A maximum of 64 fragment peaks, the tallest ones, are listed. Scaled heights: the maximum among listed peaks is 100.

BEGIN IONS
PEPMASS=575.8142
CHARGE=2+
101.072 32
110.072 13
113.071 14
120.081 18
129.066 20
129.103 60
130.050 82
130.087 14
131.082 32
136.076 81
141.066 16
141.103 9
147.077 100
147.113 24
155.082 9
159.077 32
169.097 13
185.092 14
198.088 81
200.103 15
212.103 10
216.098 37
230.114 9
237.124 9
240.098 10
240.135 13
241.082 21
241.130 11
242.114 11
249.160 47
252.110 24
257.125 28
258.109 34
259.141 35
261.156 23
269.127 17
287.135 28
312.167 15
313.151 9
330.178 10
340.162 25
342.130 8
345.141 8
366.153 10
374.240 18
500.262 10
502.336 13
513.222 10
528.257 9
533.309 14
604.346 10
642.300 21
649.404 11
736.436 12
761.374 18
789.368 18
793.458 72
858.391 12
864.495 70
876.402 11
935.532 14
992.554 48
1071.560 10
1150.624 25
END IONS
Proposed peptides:
#1 GTGAAGSFKLNK	secure
Chemical formula: C50H83N15O16; Error: -0.3 ppm; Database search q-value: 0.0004; Protein match: Histone H1.1 (H1-1, P43275); Protein's organism: Mus musculus; Residues whose order the peaks leave open: G1-T2
What each peak is:
Imm-F 120.081
y1-H2O 129.103
y1-NH3 130.087
a2 131.082
b2-H2O 141.066
y1 147.113
b2 159.077
b3-H2O 198.088
internal GAA 200.103
internal TGA-H2O 212.103
b3 216.098
internal TGA 230.114
internal GAAG 257.125
a4 259.141
y2 261.156
b4-H2O 269.127
b4 287.135
b5-H2O 340.162
y3 374.240
y4 502.336
y5 649.404
y6 736.436
y7 793.458
y8 864.495
y9 935.532
y10 992.554
p 1150.624

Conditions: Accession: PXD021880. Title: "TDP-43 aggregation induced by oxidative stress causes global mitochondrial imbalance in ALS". Sample organism: Mus musculus. For digestion, trypsin was used. Instrument: Q Exactive HF. Fragment m/z values are singly charged equivalents where a charge could be assigned, and as recorded otherwise.